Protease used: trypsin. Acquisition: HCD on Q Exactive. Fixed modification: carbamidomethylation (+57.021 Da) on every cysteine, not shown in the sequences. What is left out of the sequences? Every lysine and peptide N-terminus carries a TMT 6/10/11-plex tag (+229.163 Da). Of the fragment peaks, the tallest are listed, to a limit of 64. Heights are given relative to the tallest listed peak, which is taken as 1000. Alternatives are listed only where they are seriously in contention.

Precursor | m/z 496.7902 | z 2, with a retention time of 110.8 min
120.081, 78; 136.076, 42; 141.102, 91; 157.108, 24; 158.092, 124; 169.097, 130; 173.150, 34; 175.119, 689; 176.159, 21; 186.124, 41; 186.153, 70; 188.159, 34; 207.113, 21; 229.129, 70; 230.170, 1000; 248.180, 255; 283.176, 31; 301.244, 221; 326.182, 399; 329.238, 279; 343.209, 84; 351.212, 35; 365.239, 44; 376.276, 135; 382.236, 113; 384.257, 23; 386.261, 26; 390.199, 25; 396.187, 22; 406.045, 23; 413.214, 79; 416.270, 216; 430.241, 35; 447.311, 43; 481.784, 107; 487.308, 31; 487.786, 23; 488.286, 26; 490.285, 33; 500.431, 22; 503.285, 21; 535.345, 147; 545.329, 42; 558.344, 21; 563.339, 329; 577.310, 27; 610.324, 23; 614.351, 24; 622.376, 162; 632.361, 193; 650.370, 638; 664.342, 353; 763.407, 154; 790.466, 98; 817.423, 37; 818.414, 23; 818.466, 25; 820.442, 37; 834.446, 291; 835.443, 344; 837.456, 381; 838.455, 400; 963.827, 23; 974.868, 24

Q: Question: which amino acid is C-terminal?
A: Residue: arginine (R).

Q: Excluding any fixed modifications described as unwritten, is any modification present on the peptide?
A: Negative.

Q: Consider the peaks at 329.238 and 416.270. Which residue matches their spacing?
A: Observed difference: 87.032. Matching residue: serine (S). Residue mass: 87.032.

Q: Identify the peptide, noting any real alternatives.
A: VSFSPAR
ID confidence: confident, 99%
Other possibilities: none

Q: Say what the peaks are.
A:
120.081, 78 immonium F; 136.076, 42 unknown; 141.102, 91 int. PA-CO; 157.108, 24 y1-H2O; 158.092, 124 y1-NH3; 169.097, 130 int. PA; 173.150, 34 unknown; 175.119, 689 y1; 176.159, 21 unknown; 186.124, 41 unknown; 186.153, 70 unknown; 188.159, 34 unknown; 207.113, 21 y4-NH3++; 229.129, 70 y2-NH3; 230.170, 1000 tag ion; 248.180, 255 unknown; 283.176, 31 unknown; 301.244, 221 a1; 326.182, 399 y3-NH3; 329.238, 279 b1; 343.209, 84 y3; 351.212, 35 unknown; 365.239, 44 unknown; 376.276, 135 unknown; 382.236, 113 unknown; 384.257, 23 unknown; 386.261, 26 unknown; 390.199, 25 unknown; 396.187, 22 unknown; 406.045, 23 unknown; 413.214, 79 y4-NH3; 416.270, 216 b2; 430.241, 35 y4; 447.311, 43 unknown; 481.784, 107 unknown; 487.308, 31 unknown; 487.786, 23 p-H2O++; 488.286, 26 p-H2O++ iso1; 490.285, 33 unknown; 500.431, 22 unknown; 503.285, 21 unknown; 535.345, 147 a3; 545.329, 42 b3-H2O; 558.344, 21 unknown; 563.339, 329 b3; 577.310, 27 y5; 610.324, 23 unknown; 614.351, 24 unknown; 622.376, 162 a4; 632.361, 193 b4-H2O; 650.370, 638 b4; 664.342, 353 y6; 763.407, 154 unknown; 790.466, 98 a6; 817.423, 37 unknown; 818.414, 23 unknown; 818.466, 25 b6; 820.442, 37 unknown; 834.446, 291 unknown; 835.443, 344 unknown; 837.456, 381 unknown; 838.455, 400 unknown; 963.827, 23 unknown; 974.868, 24 unknown

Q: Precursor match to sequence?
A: The calculated value is m/z 496.7900, and the resulting error is +0.5 ppm.

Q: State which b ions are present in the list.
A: b1, b2, b3, b4 and b6.

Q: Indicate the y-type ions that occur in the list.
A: y1, y3, y4, y5 and y6.

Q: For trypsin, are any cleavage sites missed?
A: No, none.